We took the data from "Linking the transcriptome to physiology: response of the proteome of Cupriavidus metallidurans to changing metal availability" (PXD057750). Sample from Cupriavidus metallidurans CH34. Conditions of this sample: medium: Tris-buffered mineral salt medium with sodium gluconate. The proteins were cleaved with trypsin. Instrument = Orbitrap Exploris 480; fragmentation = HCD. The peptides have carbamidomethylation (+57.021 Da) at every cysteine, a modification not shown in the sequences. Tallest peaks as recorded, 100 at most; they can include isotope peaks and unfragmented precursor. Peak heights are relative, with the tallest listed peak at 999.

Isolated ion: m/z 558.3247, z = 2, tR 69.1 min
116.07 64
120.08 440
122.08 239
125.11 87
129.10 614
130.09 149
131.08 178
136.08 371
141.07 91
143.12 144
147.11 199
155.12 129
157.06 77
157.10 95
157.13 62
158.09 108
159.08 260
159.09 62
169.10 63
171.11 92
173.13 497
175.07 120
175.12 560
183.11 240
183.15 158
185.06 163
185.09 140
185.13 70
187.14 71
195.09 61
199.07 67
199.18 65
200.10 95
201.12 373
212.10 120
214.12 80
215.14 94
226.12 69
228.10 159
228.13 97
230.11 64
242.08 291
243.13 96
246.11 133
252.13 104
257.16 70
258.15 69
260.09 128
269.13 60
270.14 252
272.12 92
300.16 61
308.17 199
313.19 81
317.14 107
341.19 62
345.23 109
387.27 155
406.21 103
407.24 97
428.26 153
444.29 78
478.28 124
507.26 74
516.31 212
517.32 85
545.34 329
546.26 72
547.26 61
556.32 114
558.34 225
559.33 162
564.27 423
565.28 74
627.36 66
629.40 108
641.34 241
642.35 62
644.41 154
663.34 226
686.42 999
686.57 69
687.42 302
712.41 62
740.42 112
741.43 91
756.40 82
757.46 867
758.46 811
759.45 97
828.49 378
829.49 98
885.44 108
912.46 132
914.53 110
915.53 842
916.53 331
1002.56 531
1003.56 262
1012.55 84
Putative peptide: LSSAAGLELVR
Confidence: 99%
Could also be: none
Mods: none
Chemical formula: C48H86N14O16
Error: +0.2 ppm
Intensity explained: 48%
Bonds covered: 9 of 10
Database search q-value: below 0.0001
Source protein: Dihydroorotase (DHOase) (pyrX, Q1LJR4)
Protein positions: 248-258
Order not fixed by the main ion series: L9-V10
Matched peaks:
y6: 686.42
y7: 757.46
y9: 915.53
y7 M+1: 758.46
y1: 175.12
y10: 1002.56
a2: 173.13
y8: 828.49
b2: 201.12
y9 M+1: 916.53
y6 M+1: 687.42
y10 M+1: 1003.56
b3-H2O: 270.14
b2-H2O: 183.11
y4: 516.31
internal SSA-H2O: 228.10
y3: 387.27
internal SSA: 246.11
internal SAA-H2O: 212.10
y1-NH3: 158.09
y5: 629.40
internal SSAA: 317.14
y8 M+1: 829.49
internal AAG: 200.10
y4 M+1: 517.32
internal AAGL: 313.19
y2-NH3: 257.16
internal SAA: 230.11
b4-H2O: 341.19
internal GLE: 300.16
Probable second peptide in the scan: GHLVAYVGDVVGTGSSR (3+, m/z 558.63): b2 195.09, b3 308.17, b4 407.24, b5 478.28, y6 564.27, b6 641.34, y7 663.34, b9 912.46